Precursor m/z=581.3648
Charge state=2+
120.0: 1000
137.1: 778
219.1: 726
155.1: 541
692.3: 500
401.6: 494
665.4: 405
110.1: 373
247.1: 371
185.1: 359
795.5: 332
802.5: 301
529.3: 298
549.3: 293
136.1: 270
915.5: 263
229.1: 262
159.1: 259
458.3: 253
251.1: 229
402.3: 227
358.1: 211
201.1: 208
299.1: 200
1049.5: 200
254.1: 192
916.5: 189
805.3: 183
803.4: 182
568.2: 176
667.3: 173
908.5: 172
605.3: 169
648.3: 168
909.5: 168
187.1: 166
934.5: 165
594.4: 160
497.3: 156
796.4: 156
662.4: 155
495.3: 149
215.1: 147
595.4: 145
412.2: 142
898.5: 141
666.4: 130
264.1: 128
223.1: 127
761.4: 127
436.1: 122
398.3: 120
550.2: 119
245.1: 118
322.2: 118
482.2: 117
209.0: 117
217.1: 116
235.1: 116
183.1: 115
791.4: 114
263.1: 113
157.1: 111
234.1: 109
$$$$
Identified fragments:
mz,ion
155.1,y1
254.1,y2
495.3,y4
594.4,y5
665.4,y6
802.5,y7
401.6,y7(2+)
915.5,y8
458.3,y8(2+)
247.1,b2
497.3,b4
568.2,b5
667.3,b6
795.5,b7
908.5,b8
137.1,y1-H2O
229.1,b2-H2O
219.1,a2
110.1,imm H
666.4,y6 iso1
796.4,b7 iso1
803.4,y7 iso1
916.5,y8 iso1
Putative peptide: FVLHAVQLVK[+8.0142]
Match probability: 99%
Calculated mass: 1160.7161 Da; Mass error: -0.9 ppm; Cleavages seen: 8 of 9; Protein match: Tripeptidyl-peptidase 2 (TPP2, P29144); Species: Homo sapiens; Residues the ladder does not order: F1-V2

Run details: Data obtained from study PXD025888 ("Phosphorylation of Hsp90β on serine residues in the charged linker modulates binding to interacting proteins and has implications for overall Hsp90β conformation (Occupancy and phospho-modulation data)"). Organism(s): Homo sapiens. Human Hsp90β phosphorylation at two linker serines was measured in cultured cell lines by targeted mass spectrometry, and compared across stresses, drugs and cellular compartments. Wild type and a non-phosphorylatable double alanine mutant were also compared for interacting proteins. Acquired on Orbitrap Fusion. Fragment masses are of low resolution, good to about 0.5 m/z.